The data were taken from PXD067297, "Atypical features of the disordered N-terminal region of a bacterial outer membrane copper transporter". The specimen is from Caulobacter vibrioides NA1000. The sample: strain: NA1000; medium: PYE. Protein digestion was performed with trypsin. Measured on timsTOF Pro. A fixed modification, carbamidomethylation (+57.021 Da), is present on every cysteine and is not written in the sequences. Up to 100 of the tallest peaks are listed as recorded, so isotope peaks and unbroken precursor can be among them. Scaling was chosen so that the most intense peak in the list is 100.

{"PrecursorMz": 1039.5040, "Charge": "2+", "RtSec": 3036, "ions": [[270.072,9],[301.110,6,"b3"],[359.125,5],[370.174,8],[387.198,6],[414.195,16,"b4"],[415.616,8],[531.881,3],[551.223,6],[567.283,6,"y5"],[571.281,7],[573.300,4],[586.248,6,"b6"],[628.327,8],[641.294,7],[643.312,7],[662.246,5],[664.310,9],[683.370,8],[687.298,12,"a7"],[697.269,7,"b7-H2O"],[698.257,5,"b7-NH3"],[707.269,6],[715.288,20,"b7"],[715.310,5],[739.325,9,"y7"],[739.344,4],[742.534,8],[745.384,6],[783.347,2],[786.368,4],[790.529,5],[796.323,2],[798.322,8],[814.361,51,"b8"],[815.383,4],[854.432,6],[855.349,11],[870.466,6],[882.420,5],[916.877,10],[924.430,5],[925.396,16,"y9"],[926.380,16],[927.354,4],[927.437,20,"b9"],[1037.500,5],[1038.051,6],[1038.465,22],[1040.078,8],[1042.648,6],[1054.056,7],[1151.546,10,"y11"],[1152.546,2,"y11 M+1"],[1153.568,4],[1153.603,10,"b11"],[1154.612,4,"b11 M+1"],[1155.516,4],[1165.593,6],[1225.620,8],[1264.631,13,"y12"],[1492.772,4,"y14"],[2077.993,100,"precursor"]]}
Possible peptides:
1. DQGIDGEVLLIADGN(+0.98)GDFTK - moderate, 70%
Observed mass: 2076.993 Da